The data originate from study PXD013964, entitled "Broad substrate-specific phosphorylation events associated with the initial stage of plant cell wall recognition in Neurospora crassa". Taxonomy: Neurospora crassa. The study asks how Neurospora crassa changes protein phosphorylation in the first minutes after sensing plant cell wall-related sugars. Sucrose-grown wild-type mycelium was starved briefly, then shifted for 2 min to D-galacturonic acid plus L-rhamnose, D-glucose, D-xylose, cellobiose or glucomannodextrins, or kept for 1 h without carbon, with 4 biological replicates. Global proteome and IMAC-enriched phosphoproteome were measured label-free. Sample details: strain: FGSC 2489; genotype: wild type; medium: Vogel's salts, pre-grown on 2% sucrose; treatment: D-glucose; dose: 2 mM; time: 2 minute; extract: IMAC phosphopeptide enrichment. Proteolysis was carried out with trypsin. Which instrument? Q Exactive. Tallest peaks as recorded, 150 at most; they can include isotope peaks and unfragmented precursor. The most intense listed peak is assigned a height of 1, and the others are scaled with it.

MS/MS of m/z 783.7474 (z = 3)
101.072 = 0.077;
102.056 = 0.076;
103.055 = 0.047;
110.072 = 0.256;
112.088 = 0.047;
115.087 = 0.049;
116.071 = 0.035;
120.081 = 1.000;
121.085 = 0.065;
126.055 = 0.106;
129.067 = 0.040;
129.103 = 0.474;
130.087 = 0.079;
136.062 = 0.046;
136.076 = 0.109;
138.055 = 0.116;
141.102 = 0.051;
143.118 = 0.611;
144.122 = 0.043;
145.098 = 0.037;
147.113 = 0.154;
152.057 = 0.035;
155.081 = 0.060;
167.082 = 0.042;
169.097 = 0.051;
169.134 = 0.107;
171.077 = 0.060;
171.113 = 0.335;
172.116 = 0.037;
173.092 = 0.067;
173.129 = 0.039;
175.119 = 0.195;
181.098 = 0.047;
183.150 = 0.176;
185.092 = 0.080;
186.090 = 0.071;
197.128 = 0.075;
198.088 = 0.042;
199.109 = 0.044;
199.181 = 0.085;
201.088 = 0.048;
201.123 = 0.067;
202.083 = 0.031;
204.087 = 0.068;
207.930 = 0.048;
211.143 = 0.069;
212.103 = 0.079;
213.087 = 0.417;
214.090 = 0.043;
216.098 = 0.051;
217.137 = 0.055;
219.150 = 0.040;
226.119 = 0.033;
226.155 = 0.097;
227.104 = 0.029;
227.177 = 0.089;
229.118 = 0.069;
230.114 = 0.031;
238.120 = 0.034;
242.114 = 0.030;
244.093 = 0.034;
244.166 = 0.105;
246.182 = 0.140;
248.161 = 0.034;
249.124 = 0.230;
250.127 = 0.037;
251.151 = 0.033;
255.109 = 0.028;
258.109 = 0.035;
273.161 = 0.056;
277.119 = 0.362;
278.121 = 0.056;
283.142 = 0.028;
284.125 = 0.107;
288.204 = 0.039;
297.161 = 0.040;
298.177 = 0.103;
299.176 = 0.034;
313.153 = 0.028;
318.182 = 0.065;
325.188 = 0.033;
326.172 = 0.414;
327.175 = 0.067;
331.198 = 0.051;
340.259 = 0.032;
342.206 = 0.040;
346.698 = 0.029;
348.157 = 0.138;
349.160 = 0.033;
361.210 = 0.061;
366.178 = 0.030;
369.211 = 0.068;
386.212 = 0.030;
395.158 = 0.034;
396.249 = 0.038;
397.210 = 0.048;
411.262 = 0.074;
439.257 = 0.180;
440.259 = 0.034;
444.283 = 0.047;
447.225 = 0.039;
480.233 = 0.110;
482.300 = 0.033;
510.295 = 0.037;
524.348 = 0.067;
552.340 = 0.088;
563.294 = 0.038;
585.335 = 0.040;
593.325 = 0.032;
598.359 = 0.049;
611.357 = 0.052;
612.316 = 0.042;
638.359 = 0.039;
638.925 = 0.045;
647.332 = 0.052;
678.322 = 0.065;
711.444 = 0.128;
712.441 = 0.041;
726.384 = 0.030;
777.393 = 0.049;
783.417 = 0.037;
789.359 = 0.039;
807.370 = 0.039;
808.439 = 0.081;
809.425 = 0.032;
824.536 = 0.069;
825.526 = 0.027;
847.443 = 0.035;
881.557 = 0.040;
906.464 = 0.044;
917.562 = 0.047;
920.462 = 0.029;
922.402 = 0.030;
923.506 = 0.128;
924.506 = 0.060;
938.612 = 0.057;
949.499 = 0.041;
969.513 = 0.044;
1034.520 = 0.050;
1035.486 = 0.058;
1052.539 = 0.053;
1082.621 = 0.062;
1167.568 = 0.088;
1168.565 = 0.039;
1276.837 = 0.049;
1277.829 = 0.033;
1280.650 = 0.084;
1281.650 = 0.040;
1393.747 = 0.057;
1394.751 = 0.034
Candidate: AVFEAPDILLLDEPTNHLDVK
Certainty: 99%
Runners-up: none
Elemental formula: C107H169N25O34 | Theoretical neutral mass: 2348.2264 Da | Precursor error: -2.6 ppm | Matched intensity: 46% | Bond coverage: 12 of 20 | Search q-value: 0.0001 | Protein match: Elongation factor 3 (NCU07922, Q7S9Z6) | Taxon: Neurospora crassa | Measured neutral mass: 2348.220 Da | Residues the ladder does not order: A1-V2, A5-L9, P14-N16, H17-L18
Peaks accounted for:
ion	m/z
y1	147.113
y2	246.182
y3	361.210
y5	611.357
y8	923.506
y9	1052.539
y10	1167.568
y11	1280.650
y12	1393.747
b2	171.113
b3	318.182
b4	447.225
y1-H2O	129.103
y1-NH3	130.087
y7-H2O	808.439
y7-NH3	809.425
y8-NH3	906.464
y9-H2O	1034.520
a2	143.118
internal-APD	284.125
internal-PTN	313.153
internal-PDI	326.172
internal-ILL	340.259
internal-DIL	342.206
internal-FEA	348.157
internal-HLD	366.178
internal-APDI	397.210
internal-PDIL	439.257
internal-PDILL	552.340
internal-PTNHL	563.294
internal-PTNHLD	678.322
imm E	102.056
imm H	110.072
imm F	120.081
imm F isotope	121.085
a2 isotope	144.122
b2 isotope	172.116
internal-PDI isotope	327.175
internal-FEA isotope	349.160
internal-PDIL isotope	440.259
y8 isotope	924.506
y10 isotope	1168.565
y11 isotope	1281.650
y12 isotope	1394.751